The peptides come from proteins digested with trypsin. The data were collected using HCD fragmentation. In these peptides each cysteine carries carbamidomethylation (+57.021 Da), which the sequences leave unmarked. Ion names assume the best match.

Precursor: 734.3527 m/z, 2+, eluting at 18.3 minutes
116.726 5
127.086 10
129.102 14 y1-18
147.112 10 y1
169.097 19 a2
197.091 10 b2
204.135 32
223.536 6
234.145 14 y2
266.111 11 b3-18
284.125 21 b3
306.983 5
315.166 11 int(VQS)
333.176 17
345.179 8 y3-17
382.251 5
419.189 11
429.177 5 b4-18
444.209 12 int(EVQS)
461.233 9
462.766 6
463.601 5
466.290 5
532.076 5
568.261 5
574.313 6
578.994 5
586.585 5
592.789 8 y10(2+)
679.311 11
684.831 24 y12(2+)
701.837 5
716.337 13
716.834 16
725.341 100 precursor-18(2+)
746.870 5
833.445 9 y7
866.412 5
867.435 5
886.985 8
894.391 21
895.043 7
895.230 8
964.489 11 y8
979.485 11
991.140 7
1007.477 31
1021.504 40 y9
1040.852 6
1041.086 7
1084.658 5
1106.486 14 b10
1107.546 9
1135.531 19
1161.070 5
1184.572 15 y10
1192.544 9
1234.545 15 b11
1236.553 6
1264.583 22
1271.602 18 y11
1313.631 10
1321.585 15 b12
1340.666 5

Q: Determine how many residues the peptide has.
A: 13 residues in total.

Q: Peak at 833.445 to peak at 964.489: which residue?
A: Observed 131.044, residue mass 131.040, matched to methionine (M).

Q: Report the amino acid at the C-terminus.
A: It is lysine (K).

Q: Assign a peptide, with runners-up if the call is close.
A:
- [Acetyl]-GPSYGMSREVQSK | 0.99

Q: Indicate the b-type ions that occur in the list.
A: b2, b3, b10, b11 and b12.

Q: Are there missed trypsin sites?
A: 1, on the C-terminal side of R8.